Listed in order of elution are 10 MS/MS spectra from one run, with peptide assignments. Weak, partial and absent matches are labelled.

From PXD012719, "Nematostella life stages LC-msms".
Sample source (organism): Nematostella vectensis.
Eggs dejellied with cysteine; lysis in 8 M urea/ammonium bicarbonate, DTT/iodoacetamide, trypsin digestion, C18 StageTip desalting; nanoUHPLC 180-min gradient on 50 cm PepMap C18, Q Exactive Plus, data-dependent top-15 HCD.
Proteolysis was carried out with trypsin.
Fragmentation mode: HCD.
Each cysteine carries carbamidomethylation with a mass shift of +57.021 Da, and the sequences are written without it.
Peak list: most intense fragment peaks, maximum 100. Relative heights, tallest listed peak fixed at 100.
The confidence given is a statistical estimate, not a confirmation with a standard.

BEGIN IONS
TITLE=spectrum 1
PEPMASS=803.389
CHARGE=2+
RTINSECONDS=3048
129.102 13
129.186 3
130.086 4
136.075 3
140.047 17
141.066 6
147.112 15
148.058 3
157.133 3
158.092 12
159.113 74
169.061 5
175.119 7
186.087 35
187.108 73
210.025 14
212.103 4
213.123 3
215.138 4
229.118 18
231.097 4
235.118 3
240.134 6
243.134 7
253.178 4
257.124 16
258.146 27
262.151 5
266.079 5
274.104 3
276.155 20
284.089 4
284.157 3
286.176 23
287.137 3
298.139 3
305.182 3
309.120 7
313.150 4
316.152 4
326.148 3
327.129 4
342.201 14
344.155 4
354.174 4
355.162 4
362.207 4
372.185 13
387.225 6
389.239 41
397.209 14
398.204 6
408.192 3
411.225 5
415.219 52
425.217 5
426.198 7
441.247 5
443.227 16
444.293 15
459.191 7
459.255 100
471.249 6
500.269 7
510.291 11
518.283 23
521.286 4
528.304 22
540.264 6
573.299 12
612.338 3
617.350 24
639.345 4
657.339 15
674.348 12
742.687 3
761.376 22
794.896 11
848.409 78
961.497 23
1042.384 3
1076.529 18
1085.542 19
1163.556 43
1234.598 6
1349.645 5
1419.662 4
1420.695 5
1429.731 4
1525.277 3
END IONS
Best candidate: SVANASDISSTNPGGTK - 0.99
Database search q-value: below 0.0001
Identified fragments: y1 at 147.11; y3 at 305.18; y4 at 362.21; y5 at 459.26; y6 at 573.30; y7 at 674.35; y8 at 761.38; y9 at 848.41; y10 at 961.50; y11 at 1076.53; y12 at 1163.56; y13 at 1234.60; y15 at 1419.66; b2 at 187.11; b3 at 258.15; b4 at 372.19; b5 at 443.23; y1-H2O at 129.10; y1-NH3 at 130.09; y5-H2O at 441.25; b3-H2O at 240.13; b4-H2O at 354.17; b4-NH3 at 355.16; b5-H2O at 425.22; b5-NH3 at 426.20; a2 at 159.11; AN-CO internal at 158.09; AN internal at 186.09; NP internal at 212.10; DI internal at 229.12; ANA internal at 257.12; ASD internal at 274.10; SDI-H2O internal at 298.14; TNP internal at 313.15; SDI internal at 316.15; NPGG internal at 326.15; ANAS internal at 344.16

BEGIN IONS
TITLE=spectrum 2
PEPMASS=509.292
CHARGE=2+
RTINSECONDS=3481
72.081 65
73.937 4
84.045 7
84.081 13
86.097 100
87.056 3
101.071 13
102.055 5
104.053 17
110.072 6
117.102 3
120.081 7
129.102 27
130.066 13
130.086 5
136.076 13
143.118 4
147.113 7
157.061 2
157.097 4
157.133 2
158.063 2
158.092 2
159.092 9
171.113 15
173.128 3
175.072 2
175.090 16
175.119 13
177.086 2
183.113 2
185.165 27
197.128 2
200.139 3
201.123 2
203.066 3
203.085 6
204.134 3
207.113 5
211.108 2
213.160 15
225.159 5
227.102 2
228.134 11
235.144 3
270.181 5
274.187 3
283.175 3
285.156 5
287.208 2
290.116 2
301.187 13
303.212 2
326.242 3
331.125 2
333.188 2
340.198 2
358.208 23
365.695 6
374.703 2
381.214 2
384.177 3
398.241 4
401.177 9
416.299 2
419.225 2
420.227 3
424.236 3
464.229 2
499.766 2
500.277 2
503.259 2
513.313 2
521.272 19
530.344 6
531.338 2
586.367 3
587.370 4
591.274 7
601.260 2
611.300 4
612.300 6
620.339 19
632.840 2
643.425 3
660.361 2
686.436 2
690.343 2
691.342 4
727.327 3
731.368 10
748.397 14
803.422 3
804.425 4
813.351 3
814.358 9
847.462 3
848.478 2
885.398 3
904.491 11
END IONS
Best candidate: LGVQVYGPGK - 0.99
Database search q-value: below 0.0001
Identified fragments: y1 at 147.11; y2 at 204.13; y3 at 301.19; y4 at 358.21; y5 at 521.27; y6 at 620.34; y7 at 748.40; y7^2+ at 374.70; y8 at 847.46; y8^2+ at 424.24; y9 at 904.49; b2 at 171.11; b3 at 270.18; b4 at 398.24; y1-H2O at 129.10; y1-NH3 at 130.09; y3-H2O at 283.18; y4-H2O at 340.20; y7-NH3 at 731.37; b4-NH3 at 381.21; a2 at 143.12; GV internal at 157.10; VQ-CO internal at 200.14; VQ internal at 228.13; GVQ internal at 285.16; immonium V at 72.08; immonium Q-NH3 at 84.05; immonium K-NH3 at 84.08; immonium L/I at 86.10; immonium Q at 101.07; immonium Y at 136.08

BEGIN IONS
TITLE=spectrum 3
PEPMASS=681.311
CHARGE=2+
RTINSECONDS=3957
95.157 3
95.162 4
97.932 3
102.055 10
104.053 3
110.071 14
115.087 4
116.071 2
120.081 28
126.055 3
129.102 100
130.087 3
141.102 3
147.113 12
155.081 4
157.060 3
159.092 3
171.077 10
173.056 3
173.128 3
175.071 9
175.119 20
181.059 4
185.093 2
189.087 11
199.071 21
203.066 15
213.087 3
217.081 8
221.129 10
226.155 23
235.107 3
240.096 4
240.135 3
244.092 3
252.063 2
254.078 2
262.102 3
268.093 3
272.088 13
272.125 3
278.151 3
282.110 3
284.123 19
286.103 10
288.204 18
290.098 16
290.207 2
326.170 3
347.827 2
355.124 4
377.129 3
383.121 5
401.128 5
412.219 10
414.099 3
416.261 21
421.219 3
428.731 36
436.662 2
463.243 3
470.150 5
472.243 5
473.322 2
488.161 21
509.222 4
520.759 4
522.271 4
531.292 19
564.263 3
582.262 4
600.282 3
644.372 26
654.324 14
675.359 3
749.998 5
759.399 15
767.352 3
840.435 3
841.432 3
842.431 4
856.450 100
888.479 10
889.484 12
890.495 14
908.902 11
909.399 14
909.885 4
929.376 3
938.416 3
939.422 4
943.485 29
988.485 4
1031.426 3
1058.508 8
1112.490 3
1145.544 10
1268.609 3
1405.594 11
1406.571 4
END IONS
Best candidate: ESSDSPDLDQLR - 0.99
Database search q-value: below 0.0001
Identified fragments: y1 at 175.12; y2 at 288.20; y3 at 416.26; y4 at 531.29; y5 at 644.37; y6 at 759.40; y7 at 856.45; y7^2+ at 428.73; y8 at 943.49; y8^2+ at 472.24; y9 at 1058.51; y10 at 1145.54; b2 at 217.08; y8-H2O^2+ at 463.24; y9-H2O^2+ at 520.76; y10-H2O^2+ at 564.26; b2-H2O at 199.07; b3-H2O at 286.10; b4-H2O at 401.13; b5-H2O at 488.16; a1 at 102.06; a2 at 189.09; SS-H2O internal at 157.06; SS internal at 175.07; SP internal at 185.09; SD internal at 203.07; PD internal at 213.09; DQ internal at 244.09; SSD-H2O internal at 272.09; SSD internal at 290.10; PDL internal at 326.17; SSDS internal at 377.13

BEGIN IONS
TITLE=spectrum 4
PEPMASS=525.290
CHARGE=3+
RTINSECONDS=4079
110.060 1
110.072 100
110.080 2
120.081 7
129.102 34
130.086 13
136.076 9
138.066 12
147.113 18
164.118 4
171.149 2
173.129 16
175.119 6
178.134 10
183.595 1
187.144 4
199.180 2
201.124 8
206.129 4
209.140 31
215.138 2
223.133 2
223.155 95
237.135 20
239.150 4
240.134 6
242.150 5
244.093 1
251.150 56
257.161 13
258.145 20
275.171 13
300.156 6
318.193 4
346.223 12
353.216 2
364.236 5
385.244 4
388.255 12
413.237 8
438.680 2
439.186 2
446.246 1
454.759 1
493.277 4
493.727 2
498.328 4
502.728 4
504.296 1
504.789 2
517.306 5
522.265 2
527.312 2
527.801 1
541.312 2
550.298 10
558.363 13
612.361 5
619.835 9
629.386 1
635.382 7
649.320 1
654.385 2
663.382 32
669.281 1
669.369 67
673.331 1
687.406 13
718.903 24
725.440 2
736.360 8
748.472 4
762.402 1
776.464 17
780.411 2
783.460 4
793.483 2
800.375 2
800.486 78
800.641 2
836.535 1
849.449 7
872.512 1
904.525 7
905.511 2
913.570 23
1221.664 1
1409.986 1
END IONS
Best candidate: HVVGEYFIAINRR - 0.99
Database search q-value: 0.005
Identified fragments: y1 at 175.12; y3^2+ at 223.13; y5 at 629.39; y10^2+ at 619.84; y11^2+ at 669.37; y12^2+ at 718.90; b2 at 237.14; b5 at 522.27; y5-NH3 at 612.36; y6-NH3 at 725.44; y7-NH3 at 872.51; b3-H2O at 318.19; a2 at 209.14; immonium H at 110.07; immonium F at 120.08; immonium Y at 136.08
Probable co-eluting peptide: HILEGLLQK (2+, m/z 525.82): y1 at 147.11; b2 at 251.15; y2 at 275.17; b3 at 364.24; y3 at 388.26; b4 at 493.28; b5 at 550.30; y5 at 558.36; b6 at 663.38; y6 at 687.41; b7 at 776.46; y7 at 800.49; b8 at 904.53; y8 at 913.57

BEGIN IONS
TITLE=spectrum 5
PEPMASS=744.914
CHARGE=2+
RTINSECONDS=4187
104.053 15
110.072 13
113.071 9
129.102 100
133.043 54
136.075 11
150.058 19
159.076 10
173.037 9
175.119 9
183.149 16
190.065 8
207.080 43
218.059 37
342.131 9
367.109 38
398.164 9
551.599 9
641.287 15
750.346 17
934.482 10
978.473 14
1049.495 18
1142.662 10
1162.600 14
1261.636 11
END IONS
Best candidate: KVVLALDGSVNSMR - 0.90
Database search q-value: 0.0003
Identified fragments: y1 at 175.12; y7 at 750.35; y9 at 978.47; y10 at 1049.50; y11 at 1162.60; y12 at 1261.64; immonium M at 104.05

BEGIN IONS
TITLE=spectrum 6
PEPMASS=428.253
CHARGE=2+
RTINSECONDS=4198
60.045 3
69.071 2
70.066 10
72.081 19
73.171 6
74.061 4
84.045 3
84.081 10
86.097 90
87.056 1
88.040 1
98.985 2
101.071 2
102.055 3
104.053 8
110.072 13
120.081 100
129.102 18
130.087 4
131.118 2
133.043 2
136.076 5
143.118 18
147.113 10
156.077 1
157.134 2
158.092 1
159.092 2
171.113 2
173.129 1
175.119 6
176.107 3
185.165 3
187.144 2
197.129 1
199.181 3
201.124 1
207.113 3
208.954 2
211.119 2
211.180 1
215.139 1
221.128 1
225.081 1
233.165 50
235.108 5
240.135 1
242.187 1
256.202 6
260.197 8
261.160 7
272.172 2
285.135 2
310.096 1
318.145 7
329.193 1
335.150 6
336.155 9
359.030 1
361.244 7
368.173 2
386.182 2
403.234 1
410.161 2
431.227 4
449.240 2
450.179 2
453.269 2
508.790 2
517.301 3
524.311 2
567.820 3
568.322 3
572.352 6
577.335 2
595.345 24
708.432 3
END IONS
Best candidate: FIAYTLK - 0.99
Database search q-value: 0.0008
Identified fragments: y1 at 147.11; y2 at 260.20; y3 at 361.24; y4 at 524.31; y5 at 595.35; y6 at 708.43; b2 at 261.16; y1-H2O at 129.10; y1-NH3 at 130.09; y2-H2O at 242.19; y5-H2O at 577.34; a2 at 233.17; TL-CO internal at 187.14; TL-H2O internal at 197.13; AY-CO internal at 207.11; TL internal at 215.14; AY internal at 235.11; AYT-H2O internal at 318.15; AYT internal at 336.16; IAYT internal at 449.24; immonium T at 74.06; immonium K-NH3 at 84.08; immonium L/I at 86.10; immonium F at 120.08; immonium Y at 136.08

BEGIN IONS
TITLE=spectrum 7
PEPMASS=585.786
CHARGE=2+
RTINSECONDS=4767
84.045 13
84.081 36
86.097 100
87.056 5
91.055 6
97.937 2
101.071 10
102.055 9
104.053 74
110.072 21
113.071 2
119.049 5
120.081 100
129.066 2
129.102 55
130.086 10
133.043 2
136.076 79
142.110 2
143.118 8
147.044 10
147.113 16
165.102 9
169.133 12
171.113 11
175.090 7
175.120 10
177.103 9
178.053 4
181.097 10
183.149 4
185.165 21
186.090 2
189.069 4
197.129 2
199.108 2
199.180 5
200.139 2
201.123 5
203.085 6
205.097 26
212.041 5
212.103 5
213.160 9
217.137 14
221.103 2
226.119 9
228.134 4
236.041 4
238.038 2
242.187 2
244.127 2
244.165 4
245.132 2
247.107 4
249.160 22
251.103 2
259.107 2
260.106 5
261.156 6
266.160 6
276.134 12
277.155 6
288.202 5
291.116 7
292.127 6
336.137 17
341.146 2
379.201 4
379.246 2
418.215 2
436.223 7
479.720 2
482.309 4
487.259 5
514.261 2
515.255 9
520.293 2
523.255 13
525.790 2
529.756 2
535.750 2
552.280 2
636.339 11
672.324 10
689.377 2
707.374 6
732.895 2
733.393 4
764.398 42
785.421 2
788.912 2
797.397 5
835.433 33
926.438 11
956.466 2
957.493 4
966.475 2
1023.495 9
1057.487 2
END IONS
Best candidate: FGMAGALSGTMK - 0.99
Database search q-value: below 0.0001
Identified fragments: y1 at 147.11; y3 at 379.20; y4 at 436.22; y5 at 523.26; y6 at 636.34; y7 at 707.37; y8 at 764.40; y9 at 835.43; y10 at 966.48; y11 at 1023.50; b2 at 205.10; b3 at 336.14; y1-H2O at 129.10; y1-NH3 at 130.09; a2 at 177.10; AG-CO internal at 101.07; AG internal at 129.07; MA-CO internal at 175.09; GM internal at 189.07; LS internal at 201.12; MA internal at 203.09; GMA internal at 260.11; immonium K-NH3 at 84.08; immonium L/I at 86.10; immonium M at 104.05; immonium F at 120.08

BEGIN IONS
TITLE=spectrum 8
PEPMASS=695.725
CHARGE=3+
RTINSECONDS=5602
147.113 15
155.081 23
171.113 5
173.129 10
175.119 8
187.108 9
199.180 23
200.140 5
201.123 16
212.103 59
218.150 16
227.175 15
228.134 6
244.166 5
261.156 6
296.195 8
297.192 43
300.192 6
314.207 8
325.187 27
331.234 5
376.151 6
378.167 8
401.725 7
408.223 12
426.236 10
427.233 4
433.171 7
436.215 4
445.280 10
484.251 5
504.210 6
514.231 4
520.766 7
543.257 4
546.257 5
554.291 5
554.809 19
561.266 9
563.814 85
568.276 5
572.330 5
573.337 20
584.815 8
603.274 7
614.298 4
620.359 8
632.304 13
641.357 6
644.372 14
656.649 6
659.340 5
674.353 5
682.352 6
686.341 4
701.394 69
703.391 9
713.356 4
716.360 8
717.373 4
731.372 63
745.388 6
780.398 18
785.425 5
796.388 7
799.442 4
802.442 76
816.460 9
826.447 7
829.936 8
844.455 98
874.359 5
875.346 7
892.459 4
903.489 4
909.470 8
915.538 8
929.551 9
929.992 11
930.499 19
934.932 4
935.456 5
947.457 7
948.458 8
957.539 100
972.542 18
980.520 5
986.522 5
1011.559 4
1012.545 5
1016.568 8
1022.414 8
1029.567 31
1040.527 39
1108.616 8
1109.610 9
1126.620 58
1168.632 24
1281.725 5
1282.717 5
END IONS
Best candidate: LLSLVYDIKPELHQNFR - 0.90
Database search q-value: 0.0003
Identified fragments: y1 at 175.12; y8 at 1040.53; y8^2+ at 520.77; y9 at 1168.63; y9^2+ at 584.82; y10^2+ at 641.36; y12^2+ at 780.40; y13^2+ at 829.94; y15^2+ at 929.99; b2 at 227.18; b3 at 314.21; b3-H2O at 296.20; b14-H2O^2+ at 816.46; a2 at 199.18; y15^2+ isotope at 930.50

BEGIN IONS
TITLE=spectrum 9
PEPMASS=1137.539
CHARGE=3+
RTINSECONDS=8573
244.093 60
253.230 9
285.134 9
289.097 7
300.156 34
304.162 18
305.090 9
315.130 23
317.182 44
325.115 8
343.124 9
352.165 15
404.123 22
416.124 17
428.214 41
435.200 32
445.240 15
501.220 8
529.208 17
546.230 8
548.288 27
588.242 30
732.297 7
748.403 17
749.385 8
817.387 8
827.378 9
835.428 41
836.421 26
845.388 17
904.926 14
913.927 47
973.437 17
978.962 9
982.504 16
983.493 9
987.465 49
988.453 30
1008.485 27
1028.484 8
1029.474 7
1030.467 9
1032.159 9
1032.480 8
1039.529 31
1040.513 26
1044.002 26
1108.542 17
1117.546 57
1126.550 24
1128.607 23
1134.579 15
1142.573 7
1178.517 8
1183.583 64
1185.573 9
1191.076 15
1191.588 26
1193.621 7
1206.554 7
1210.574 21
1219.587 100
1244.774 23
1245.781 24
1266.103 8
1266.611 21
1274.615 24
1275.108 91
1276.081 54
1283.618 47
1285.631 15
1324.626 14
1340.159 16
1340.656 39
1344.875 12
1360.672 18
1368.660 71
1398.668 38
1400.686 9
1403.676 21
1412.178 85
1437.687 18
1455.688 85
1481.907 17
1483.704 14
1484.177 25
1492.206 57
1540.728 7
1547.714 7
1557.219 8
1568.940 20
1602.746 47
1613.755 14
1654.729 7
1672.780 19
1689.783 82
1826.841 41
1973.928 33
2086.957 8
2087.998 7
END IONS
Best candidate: LADQCSGLQGFFIFHSFGGGTGSGFSSLLMER - 0.99
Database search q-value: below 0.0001
Identified fragments: y2 at 304.16; y3 at 435.20; y4 at 548.29; y6 at 748.40; y7 at 835.43; y8 at 982.50; y9 at 1039.53; y10 at 1126.55; y11 at 1183.58; y14 at 1398.67; y15 at 1455.69; y16 at 1602.75; y17 at 1689.78; y18 at 1826.84; y18^2+ at 913.93; y19 at 1973.93; y19^2+ at 987.47; y20^2+ at 1044.00; y21^2+ at 1117.55; y22^2+ at 1191.08; y23^2+ at 1219.59; y24^2+ at 1283.62; y25^2+ at 1340.16; y26^2+ at 1368.66; y27^2+ at 1412.18; y28^2+ at 1492.21; y30^2+ at 1613.76; b3 at 300.16; b4 at 428.21; b5 at 588.24; b7 at 732.30; b8 at 845.39; b9 at 973.44; b10 at 1030.47; b13 at 1437.69; b16^2+ at 904.93; y10-H2O at 1108.54; y12-H2O at 1266.61; y13-NH3 at 1324.63; y17-NH3 at 1672.78; y19-NH3^2+ at 978.96; y23-H2O^2+ at 1210.57; y24-H2O^2+ at 1274.62; y24-NH3^2+ at 1275.11; y27-NH3^2+ at 1403.68; y28-NH3^2+ at 1483.70; y29-NH3^2+ at 1547.71; b8-H2O at 827.38; b24-NH3^2+ at 1206.55; a8 at 817.39; DQ internal at 244.09; FH internal at 285.13; QC internal at 289.10; CSG internal at 305.09; ADQ internal at 315.13; GFF internal at 352.17; DQC internal at 404.12; y22^2+ isotope at 1191.59; y25^2+ isotope at 1340.66

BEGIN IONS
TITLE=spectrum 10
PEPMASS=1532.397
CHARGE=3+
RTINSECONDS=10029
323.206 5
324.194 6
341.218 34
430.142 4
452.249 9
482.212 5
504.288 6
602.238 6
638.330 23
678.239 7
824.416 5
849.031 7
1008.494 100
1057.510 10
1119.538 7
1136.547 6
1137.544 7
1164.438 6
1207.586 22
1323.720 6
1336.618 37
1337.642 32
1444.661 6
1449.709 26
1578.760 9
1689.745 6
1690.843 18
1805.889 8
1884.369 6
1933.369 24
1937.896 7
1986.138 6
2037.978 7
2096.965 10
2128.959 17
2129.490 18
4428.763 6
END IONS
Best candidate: QLVPTMCGM(+15.99)PLNMHLISSMVSDVTMDLQIEAQPSWWSFAK - 0.25 / QLVPTM(+15.99)CGMPLNMHLISSMVSDVTMDLQIEAQPSWWSFAK - 0.25 / QLVPTMCGMPLNMHLISSM(+15.99)VSDVTMDLQIEAQPSWWSFAK - 0.20 / QLVPTMCGMPLNM(+15.99)HLISSMVSDVTMDLQIEAQPSWWSFAK - 0.20 / another sequence or form - 0.10
Identified fragments (first sequence): y4 at 452.25; y5 at 638.33; y6 at 824.42; y8 at 1008.49; y9 at 1136.55; y10 at 1207.59; y11 at 1336.62; y12 at 1449.71; y14 at 1690.84; y15 at 1805.89; y17 at 2037.98; b3 at 341.22; y9-NH3 at 1119.54; b3-H2O at 323.21; b3-NH3 at 324.19; b26-NH3^2+ at 1444.66; y9 isotope at 1137.54